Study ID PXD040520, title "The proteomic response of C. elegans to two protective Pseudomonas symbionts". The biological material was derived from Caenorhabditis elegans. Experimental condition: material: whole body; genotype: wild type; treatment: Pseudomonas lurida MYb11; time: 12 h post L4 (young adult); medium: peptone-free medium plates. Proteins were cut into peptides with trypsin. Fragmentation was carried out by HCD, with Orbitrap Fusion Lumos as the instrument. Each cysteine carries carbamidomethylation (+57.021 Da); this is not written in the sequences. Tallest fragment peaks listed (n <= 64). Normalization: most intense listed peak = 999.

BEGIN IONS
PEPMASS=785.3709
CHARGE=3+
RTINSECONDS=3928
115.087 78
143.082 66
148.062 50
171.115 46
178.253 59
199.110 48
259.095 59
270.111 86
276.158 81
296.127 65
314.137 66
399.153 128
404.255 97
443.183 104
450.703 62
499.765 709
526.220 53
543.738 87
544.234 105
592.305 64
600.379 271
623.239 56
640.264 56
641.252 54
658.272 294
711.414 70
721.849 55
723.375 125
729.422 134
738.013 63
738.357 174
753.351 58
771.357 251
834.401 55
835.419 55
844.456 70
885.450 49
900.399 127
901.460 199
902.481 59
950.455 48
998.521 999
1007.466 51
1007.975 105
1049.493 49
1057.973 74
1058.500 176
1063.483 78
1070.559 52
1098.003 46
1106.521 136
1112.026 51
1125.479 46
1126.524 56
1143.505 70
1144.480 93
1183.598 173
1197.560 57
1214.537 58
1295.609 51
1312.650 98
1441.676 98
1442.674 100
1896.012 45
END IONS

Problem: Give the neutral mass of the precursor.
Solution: Take the m/z, subtract 1.00728, multiply what remains by 3, and you get 2353.091 Da.

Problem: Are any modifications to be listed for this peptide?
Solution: None to report.

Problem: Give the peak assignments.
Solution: 276.16 [y2]; 404.26 [y3]; 600.38 [y5]; 729.42 [y6]; 844.46 [y7]; 901.46 [y8]; 998.52 [y9]; 499.77 [y9++]; 1183.60 [y12]; 592.31 [y12++]; 1312.65 [y13]; 1441.68 [y14]; 885.45 [y17++]; 1007.47 [y19++]; 1057.97 [y20++]; 1106.52 [y21++]; 738.01 [y21+++]; 143.08 [b2]; 711.41 [y6-H2O]; 1295.61 [y13-NH3]; 1049.49 [y20-NH3++]; 1098.00 [y21-NH3++]; 115.09 [a2]; 171.12 [int. PT-CO]; 199.11 [int. PT]; 259.10 [int. EE]; 270.11 [int. PGD]; 296.13 [int. PTD-H2O]; 314.14 [int. PTD]; 399.15 [int. PGDE]; 443.18 [int. PTDE]; 658.27 [int. PTDETN]; 1007.98 [y19++ M+1]; 1442.67 [y14 M+1]

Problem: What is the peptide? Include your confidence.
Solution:
1) AAPTDETNIEEGGAPGDEPVKEK, confident, 99%